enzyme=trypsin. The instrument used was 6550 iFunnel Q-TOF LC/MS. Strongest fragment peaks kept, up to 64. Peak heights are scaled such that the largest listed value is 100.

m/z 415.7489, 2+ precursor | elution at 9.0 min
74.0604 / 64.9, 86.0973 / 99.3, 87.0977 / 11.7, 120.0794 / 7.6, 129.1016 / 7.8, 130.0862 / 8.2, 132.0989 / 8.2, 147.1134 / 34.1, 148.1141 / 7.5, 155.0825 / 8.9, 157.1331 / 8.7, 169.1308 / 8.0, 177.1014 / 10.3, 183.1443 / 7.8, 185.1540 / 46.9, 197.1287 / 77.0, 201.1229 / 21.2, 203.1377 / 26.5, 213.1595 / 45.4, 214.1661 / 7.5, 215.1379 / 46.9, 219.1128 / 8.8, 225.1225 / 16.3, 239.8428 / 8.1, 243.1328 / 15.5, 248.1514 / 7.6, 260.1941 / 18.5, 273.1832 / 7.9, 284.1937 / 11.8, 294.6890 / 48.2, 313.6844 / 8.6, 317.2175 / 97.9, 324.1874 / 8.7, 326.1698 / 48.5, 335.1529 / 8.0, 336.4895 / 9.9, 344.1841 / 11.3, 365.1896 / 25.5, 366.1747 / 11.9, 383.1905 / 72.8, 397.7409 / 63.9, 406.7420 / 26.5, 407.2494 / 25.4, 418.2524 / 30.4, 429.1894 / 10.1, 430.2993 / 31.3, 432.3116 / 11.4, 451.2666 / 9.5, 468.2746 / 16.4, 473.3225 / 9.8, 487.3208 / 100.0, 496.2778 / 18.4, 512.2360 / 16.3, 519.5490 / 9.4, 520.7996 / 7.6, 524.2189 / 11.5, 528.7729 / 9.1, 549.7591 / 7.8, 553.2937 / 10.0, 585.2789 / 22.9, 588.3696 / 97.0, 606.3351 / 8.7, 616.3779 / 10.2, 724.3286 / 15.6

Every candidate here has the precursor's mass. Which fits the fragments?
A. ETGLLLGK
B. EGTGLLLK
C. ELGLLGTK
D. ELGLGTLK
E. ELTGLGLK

E, sequence ELTGLGLK. b and y ion matches: 3 for A, 2 for B, 4 for C, 5 for D and 9 for E.

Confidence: 99%
Fragment matches: {"487.3208": "y5", "86.0973": "imm. L/I", "317.2175": "y3", "588.3696": "y6", "383.1905": "b4-H2O", "74.0604": "imm. T", "326.1698": "b3-H2O", "294.6890": "y6++", "215.1379": "a2", "147.1134": "y1", "430.2993": "y4", "406.7420": "precursor-H2O++", "260.1941": "y2", "496.2778": "b5-H2O", "225.1225": "b2-H2O", "243.1328": "b2", "284.1937": "int(LGL)", "344.1841": "b3", "553.2937": "b6-H2O", "130.0862": "y1-NH3", "129.1016": "y1-H2O"}